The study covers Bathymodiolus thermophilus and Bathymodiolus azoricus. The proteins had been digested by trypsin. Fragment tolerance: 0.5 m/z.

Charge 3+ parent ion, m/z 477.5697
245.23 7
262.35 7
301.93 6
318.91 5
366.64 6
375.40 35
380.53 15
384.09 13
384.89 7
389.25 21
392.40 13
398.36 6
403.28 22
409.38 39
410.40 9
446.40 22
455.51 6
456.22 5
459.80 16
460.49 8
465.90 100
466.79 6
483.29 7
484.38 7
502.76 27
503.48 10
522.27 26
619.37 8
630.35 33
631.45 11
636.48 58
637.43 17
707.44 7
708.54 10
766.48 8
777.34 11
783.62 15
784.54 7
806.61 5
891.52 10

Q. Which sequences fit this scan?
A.
1) EKQDFFNLFDK - 99%

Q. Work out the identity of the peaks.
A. [(245.23, "y(2)-NH3"), (262.35, "y(2)"), (318.91, "y(5)²⁺"), (389.25, "b(6)-H2O²⁺"), (392.40, "y(6)²⁺ or y(3)-NH3"), (398.36, "b(6)²⁺"), (409.38, "y(3)"), (410.40, "y(3) 13C"), (446.40, "b(7)-H2O²⁺"), (455.51, "b(7)²⁺"), (465.90, "y(7)²⁺"), (483.29, "b(4)-H2O"), (484.38, "b(4)-NH3"), (522.27, "y(4)"), (630.35, "b(5)-H2O"), (631.45, "b(5)-H2O 13C"), (636.48, "y(5)"), (637.43, "y(5) 13C"), (766.48, "y(6)-NH3"), (783.62, "y(6)"), (784.54, "y(6) 13C"), (891.52, "b(7)-H2O")]

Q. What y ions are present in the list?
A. y2, y3, y4, y5, y6 and y7.

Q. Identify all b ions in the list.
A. b6 and b7.

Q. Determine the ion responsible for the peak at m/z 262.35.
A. m/z 262.35 is assigned as y(2), that is, the last 2 residues (DK), charge 1+.

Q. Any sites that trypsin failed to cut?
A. Uncut after K2; total 1.